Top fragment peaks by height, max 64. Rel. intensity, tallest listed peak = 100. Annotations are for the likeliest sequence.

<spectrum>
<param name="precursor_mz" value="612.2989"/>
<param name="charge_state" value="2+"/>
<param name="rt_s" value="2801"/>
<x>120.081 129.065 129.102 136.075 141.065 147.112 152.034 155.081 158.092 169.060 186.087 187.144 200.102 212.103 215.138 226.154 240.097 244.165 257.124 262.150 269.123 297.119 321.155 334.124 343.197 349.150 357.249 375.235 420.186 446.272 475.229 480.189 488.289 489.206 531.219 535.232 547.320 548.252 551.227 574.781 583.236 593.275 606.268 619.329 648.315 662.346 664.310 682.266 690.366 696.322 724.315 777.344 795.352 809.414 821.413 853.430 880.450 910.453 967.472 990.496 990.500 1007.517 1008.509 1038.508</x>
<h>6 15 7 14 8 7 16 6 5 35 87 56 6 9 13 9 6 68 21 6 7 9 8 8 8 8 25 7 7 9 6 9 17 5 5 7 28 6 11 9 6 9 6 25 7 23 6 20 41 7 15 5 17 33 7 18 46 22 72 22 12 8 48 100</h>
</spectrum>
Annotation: 129.065 -> int(AG) | 129.102 -> y1-H2O | 136.075 -> Imm-Y | 147.112 -> y1 | 158.092 -> a2 | 169.060 -> b2-NH3 | 186.087 -> b2 | 200.102 -> int(QA) | 226.154 -> y2-H2O | 240.097 -> b3-NH3 | 244.165 -> y2 | 257.124 -> b3 | 297.119 -> b4-NH3 | 334.124 -> int(AMM) | 349.150 -> int(AGGY) | 357.249 -> y3 | 488.289 -> y4 | 619.329 -> y5 | 690.366 -> y6 | 853.430 -> y7 | 910.453 -> y8 | 967.472 -> y9 | 1038.508 -> y10
Plausible peptides:
* GQAGGYAMMLPK | high, 99%
Elemental formula: C53H86N14O15S2
Matched intensity: 53%
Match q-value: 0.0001
Order not shown by the fragments: G1-Q2
Probably mixed in: TIQAFDTALSR [z=2] - 215.138 -> b2 | 262.150 -> y2 | 343.197 -> b3 | 375.235 -> y3 | 446.272 -> y4 | 547.320 -> y5 | 662.346 -> y6 | 809.414 -> y7 | 880.450 -> y8 | 1008.509 -> y9

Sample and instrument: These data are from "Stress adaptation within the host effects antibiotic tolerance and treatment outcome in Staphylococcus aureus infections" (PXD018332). The sample originates from Staphylococcus aureus. Sample conditions: extract: insoluble protein fraction, trypsin digest. Proteolysis was carried out with trypsin. Recorded on Q Exactive.